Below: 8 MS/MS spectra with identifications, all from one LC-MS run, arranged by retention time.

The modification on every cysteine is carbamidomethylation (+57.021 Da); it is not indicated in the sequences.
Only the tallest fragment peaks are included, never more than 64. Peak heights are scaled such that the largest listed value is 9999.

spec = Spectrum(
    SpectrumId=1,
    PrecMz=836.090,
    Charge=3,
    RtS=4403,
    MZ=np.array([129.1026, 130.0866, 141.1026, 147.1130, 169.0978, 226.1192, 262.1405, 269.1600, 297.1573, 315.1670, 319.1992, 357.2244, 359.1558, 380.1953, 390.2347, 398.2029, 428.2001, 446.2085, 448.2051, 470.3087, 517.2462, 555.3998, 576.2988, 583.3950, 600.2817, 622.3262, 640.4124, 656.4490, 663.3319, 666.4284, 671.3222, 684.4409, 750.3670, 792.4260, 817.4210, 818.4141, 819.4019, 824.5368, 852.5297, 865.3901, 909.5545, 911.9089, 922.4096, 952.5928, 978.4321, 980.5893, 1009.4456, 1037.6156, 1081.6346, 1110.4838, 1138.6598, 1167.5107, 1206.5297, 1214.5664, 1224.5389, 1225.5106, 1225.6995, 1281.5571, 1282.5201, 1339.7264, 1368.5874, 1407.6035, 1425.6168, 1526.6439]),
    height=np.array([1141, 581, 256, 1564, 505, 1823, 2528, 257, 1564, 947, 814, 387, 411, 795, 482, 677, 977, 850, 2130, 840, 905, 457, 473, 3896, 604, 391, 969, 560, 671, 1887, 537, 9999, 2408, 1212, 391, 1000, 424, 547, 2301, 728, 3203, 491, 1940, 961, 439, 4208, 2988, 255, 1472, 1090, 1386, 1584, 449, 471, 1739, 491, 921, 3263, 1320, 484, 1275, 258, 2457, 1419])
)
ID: RVTLLTPAGATGSGGGTSGDSSKGEDK
Assignment confidence: 99%
Also possible: n/a
Calculated monoisotopic mass: 2505.2307 Da; Intensity explained: 83%; Bond coverage: 22 of 26; Precursor neutral mass: 2505.248 Da
Interpreted peaks: {"684.4409": "b6", "980.5893": "b10", "583.3950": "b5", "1281.5571": "y14", "909.5545": "b9", "1009.4456": "y10", "262.1405": "y2", "1425.6168": "y16", "750.3670": "y7", "852.5297": "b8", "448.2051": "y4", "922.4096": "y9", "666.4284": "b6-H2O", "226.1192": "internal-PAG", "1224.5389": "y13", "1167.5107": "y12", "297.1573": "internal-PAGA", "147.1130": "y1", "1081.6346": "b11", "1526.6439": "y17", "1138.6598": "b12", "1368.5874": "y15", "129.1026": "y1-H2O", "1110.4838": "y11", "952.5928": "a10", "315.1670": "internal-KGE", "1225.6995": "b13", "470.3087": "b4", "865.3901": "y8", "398.2029": "internal-PAGAT", "663.3319": "y6", "130.0866": "y1-NH3", "656.4490": "a6", "824.5368": "a8", "169.0978": "internal-PA", "911.9089": "y21^2+", "1339.7264": "b15", "576.2988": "y5", "555.3998": "a5", "1206.5297": "y13-H2O", "357.2244": "b3", "1407.6035": "y16-H2O", "141.1026": "internal-PA-CO"}

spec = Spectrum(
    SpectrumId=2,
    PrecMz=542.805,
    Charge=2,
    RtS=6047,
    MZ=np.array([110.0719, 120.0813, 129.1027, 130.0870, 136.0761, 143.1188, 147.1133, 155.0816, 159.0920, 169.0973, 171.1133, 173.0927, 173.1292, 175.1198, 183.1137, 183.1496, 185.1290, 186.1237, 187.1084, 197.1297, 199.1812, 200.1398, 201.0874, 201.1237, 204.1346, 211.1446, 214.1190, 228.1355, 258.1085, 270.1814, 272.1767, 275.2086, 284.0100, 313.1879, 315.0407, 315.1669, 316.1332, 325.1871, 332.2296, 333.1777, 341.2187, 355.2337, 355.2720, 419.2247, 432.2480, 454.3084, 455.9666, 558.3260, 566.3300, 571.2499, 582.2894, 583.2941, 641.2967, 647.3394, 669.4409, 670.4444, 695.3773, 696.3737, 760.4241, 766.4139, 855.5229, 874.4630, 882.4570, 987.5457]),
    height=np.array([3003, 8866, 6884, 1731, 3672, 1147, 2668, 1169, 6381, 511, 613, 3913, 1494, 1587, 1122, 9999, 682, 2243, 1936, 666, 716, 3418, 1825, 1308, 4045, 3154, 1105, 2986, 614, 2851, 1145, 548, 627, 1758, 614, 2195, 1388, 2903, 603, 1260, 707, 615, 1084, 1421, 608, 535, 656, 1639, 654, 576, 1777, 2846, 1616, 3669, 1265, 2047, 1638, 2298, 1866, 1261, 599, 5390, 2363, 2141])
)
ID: PLNLSQVEGK
Assignment confidence: 99%
Also possible: n/a
Calculated monoisotopic mass: 1083.5924 Da; Intensity explained: 40%; Bond coverage: 8 of 9; Precursor neutral mass: 1083.595 Da
Interpreted peaks: {"183.1496": "a2", "129.1027": "y1-H2O", "874.4630": "y8", "204.1346": "y2", "647.3394": "y6", "211.1446": "b2", "325.1871": "b3", "147.1133": "y1", "186.1237": "y2-H2O", "315.1669": "y3-H2O", "987.5457": "y9", "187.1084": "y2-NH3", "760.4241": "y7", "130.0870": "y1-NH3", "333.1777": "y3", "341.2187": "internal-LNL", "432.2480": "y4"}

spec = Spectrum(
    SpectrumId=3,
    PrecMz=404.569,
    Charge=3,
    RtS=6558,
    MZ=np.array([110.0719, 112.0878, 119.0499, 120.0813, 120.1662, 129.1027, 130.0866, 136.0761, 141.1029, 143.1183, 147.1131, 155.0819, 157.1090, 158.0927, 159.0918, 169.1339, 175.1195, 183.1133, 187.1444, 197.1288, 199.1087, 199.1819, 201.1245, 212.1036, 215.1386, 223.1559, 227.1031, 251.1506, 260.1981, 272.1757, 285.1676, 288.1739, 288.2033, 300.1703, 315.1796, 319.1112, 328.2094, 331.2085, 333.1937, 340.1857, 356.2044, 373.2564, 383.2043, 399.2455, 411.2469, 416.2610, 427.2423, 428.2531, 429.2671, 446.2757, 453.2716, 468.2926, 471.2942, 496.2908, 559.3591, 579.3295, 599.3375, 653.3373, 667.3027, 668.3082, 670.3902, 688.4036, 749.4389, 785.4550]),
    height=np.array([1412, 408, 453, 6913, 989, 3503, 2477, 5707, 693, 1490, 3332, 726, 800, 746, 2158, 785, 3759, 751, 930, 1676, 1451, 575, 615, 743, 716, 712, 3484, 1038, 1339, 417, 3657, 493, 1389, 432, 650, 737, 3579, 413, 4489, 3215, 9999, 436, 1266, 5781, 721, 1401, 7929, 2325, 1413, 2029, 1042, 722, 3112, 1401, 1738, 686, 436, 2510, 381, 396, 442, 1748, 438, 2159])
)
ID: RQAAPEIIWK
Assignment confidence: 99%
Also possible: n/a
Calculated monoisotopic mass: 1210.6822 Da; Intensity explained: 57%; Bond coverage: 8 of 9; Precursor neutral mass: 1210.685 Da
Interpreted peaks: {"356.2044": "b3", "427.2423": "b4", "399.2455": "a4", "333.1937": "y2", "285.1676": "b2", "328.2094": "a3", "129.1027": "y1-H2O", "227.1031": "internal-PE", "147.1131": "y1", "340.1857": "internal-PEI", "653.3373": "b6", "130.0866": "y1-NH3", "785.4550": "y6", "159.0918": "imm. W", "446.2757": "y3", "688.4036": "y5", "559.3591": "y4", "199.1087": "internal-PE-CO", "453.2716": "internal-PEII", "315.1796": "y2-H2O", "670.3902": "y5-H2O", "300.1703": "internal-IW", "272.1757": "internal-IW-CO", "112.0878": "imm. R-NH3"}

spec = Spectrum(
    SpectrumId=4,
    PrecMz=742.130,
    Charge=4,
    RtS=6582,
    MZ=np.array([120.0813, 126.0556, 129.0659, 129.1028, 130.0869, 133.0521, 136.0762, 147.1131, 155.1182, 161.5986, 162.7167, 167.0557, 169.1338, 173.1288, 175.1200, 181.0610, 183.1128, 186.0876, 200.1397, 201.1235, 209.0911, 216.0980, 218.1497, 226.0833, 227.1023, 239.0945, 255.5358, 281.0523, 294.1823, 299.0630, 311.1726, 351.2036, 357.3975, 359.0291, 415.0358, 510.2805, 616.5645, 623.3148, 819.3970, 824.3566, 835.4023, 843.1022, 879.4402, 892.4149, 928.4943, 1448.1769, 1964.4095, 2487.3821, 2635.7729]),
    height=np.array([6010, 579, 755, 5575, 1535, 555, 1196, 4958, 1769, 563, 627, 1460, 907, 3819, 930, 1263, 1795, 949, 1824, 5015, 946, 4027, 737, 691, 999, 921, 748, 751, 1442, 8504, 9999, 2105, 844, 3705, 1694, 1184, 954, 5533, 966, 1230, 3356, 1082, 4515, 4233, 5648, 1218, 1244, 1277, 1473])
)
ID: ISQPEDSRQPNNVIRQPLGPDGSQGFK at M+1
Assignment confidence: 90%
Also possible: n/a
Calculated monoisotopic mass: 2963.4849 Da; Intensity explained: 59%; Bond coverage: 8 of 26; Precursor neutral mass: 2964.491 Da (M+1 peak)
Interpreted peaks: {"311.1726": "b3-H2O", "120.0813": "imm. F", "129.1028": "y1-H2O", "623.3148": "y6", "201.1235": "b2", "147.1131": "y1", "879.4402": "y24^3+", "892.4149": "y9", "216.0980": "internal-SQ", "173.1288": "a2", "835.4023": "y8", "351.2036": "y3", "183.1128": "b2-H2O", "130.0869": "y1-NH3", "294.1823": "y2", "227.1023": "internal-PE", "186.0876": "internal-QG", "209.0911": "internal-PE-H2O"}

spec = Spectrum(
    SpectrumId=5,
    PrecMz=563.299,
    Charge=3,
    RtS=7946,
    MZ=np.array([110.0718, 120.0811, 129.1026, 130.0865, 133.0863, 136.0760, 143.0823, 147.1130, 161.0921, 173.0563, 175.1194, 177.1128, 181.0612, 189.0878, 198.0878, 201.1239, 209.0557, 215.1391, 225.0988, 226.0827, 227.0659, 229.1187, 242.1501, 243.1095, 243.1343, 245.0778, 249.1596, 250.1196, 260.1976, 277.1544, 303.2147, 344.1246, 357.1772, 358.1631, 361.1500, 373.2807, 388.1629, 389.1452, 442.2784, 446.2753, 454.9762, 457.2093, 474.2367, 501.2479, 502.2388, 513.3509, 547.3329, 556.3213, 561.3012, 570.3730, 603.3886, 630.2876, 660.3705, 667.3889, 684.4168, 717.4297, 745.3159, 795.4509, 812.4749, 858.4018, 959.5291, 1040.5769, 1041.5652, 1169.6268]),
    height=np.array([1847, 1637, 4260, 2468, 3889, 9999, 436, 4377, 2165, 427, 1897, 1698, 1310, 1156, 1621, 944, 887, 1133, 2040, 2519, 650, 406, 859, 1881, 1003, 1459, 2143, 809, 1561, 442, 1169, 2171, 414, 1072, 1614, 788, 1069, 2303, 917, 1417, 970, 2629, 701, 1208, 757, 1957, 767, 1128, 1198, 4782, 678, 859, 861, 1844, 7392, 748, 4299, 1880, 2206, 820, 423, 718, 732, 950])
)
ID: QNYIEDLQNGPIRK
Assignment confidence: 99%
Also possible: n/a
Calculated monoisotopic mass: 1686.8689 Da; Intensity explained: 64%; Bond coverage: 9 of 13; Precursor neutral mass: 1686.875 Da
Interpreted peaks: {"136.0760": "imm. Y", "684.4168": "y6", "570.3730": "y5", "147.1130": "y1", "745.3159": "b6-H2O", "129.1026": "y1-H2O", "226.0827": "b2-NH3", "130.0865": "y1-NH3", "389.1452": "b3-NH3", "812.4749": "y7", "249.1596": "internal-YI-CO", "225.0988": "b2-H2O", "513.3509": "y4", "243.1095": "b2", "795.4509": "y7-NH3", "667.3889": "y6-NH3", "245.0778": "internal-ED", "501.2479": "b4-H2O", "303.2147": "y2", "215.1391": "internal-IE-CO", "358.1631": "internal-IED", "388.1629": "b3-H2O", "243.1343": "internal-IE", "1169.6268": "y10", "201.1239": "internal-DL-CO", "242.1501": "internal-LQ", "630.2876": "b5-H2O", "858.4018": "b7-H2O", "1040.5769": "y9", "227.0659": "internal-ED-H2O", "277.1544": "internal-YI", "357.1772": "internal-DLQ", "229.1187": "internal-DL"}

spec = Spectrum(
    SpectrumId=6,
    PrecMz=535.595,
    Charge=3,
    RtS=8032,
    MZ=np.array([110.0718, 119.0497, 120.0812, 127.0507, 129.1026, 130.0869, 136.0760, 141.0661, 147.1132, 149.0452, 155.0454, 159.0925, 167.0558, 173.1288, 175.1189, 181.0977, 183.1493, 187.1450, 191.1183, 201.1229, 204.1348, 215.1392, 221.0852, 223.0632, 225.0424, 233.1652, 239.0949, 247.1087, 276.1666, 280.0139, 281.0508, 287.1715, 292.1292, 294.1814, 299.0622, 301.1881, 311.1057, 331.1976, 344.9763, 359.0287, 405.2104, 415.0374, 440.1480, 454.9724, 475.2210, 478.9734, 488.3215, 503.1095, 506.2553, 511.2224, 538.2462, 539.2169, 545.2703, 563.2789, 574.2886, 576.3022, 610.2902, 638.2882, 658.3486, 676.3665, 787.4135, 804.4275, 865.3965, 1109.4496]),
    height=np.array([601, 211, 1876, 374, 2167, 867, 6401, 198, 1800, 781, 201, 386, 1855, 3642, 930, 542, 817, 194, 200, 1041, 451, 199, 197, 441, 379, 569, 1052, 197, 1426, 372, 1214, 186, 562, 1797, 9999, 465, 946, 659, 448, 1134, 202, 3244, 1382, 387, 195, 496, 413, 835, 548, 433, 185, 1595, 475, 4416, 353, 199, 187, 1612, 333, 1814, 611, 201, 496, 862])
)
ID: M[Oxidation]YEVVYQIGTETR
Assignment confidence: 99%
Also possible: n/a
Calculated monoisotopic mass: 1603.7552 Da; Intensity explained: 34%; Bond coverage: 11 of 12; Precursor neutral mass: 1603.763 Da
Interpreted peaks: {"136.0760": "imm. Y", "563.2789": "y5", "676.3665": "y6", "638.2882": "b5", "539.2169": "b4", "276.1666": "y2", "440.1480": "b3", "311.1057": "b2", "175.1189": "y1", "506.2553": "y4", "545.2703": "y5-H2O", "511.2224": "a4", "574.2886": "b5-CH4SO", "658.3486": "y6-H2O", "405.2104": "y3", "804.4275": "y7", "247.1087": "b2-CH4SO", "475.2210": "b4-CH4SO", "610.2902": "a5"}

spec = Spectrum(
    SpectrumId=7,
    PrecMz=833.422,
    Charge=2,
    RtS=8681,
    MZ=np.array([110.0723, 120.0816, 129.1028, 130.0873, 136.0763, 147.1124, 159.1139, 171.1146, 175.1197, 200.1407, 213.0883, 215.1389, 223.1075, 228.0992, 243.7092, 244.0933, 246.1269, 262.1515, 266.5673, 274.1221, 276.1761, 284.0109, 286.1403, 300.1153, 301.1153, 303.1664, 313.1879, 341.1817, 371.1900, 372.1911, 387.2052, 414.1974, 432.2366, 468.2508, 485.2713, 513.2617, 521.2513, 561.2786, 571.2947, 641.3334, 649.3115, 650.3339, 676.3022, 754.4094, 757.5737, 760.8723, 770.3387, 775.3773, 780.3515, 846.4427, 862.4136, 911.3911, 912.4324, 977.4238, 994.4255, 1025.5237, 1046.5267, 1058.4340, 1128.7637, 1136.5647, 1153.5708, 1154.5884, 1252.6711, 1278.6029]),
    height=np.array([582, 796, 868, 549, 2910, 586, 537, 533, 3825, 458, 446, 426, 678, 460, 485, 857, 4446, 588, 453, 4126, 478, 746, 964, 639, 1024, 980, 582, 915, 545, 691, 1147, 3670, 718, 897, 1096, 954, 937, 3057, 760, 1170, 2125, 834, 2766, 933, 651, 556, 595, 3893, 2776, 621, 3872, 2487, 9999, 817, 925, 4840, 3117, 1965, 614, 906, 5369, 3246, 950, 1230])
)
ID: LGDQVQLHVDEAWR
Assignment confidence: 99%
Also possible: n/a
Calculated monoisotopic mass: 1664.8271 Da; Intensity explained: 46%; Bond coverage: 11 of 13; Precursor neutral mass: 1664.829 Da
Interpreted peaks: {"912.4324": "y7", "1153.5708": "y9", "1025.5237": "y8", "775.3773": "y6", "175.1197": "y1", "414.1974": "b4", "561.2786": "y4", "676.3022": "y5", "641.3334": "b6", "485.2713": "a5", "301.1153": "internal-GDQ", "286.1403": "b3", "513.2617": "b5", "754.4094": "b7", "1136.5647": "y9-NH3", "244.0933": "internal-DQ", "432.2366": "y3", "110.0723": "imm. H", "171.1146": "b2"}
Another precursor seems to contribute: CILTTVDPDTGVMSR (2+, m/z 832.90): y2 262.1515, b2 274.1221, b3 387.2052, y6 650.3339, y8 862.4136, y12 1278.6029

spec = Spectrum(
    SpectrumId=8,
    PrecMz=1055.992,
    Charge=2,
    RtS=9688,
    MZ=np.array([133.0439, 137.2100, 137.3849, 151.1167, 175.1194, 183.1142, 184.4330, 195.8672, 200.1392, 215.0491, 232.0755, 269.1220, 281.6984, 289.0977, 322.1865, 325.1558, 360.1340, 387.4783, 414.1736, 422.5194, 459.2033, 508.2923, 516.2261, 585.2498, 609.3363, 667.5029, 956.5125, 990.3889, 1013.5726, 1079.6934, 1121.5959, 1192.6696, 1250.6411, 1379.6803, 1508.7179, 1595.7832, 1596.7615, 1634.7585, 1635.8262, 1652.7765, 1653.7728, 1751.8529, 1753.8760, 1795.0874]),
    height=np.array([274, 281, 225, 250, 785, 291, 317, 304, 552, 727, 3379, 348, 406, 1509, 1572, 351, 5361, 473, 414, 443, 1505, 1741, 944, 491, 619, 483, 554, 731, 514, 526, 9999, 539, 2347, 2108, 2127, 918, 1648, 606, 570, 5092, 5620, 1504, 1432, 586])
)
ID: ACQVGSEEEPSSQLTSVFR
Assignment confidence: 99%
Also possible: n/a
Calculated monoisotopic mass: 2109.9637 Da; Intensity explained: 79%; Bond coverage: 12 of 18; Precursor neutral mass: 2109.969 Da
Interpreted peaks: {"1121.5959": "y10", "1653.7728": "y15 13C", "360.1340": "b3", "1652.7765": "y15", "232.0755": "b2", "1250.6411": "y11", "1508.7179": "y13", "1379.6803": "y12", "508.2923": "y4", "322.1865": "y2", "289.0977": "internal-CQ", "459.2033": "b4", "1751.8529": "y16", "516.2261": "b5", "175.1194": "y1", "990.3889": "b9", "609.3363": "y5", "1634.7585": "y15-H2O", "585.2498": "b6-H2O", "133.0439": "imm. C(cam)"}

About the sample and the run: The sample originates from Homo sapiens. Sample conditions: strain: HEK293T; material: cells; method: Q Exactive, data-dependent MS/MS. The protein sample was treated with trypsin for digestion. Fragmentation was carried out by HCD.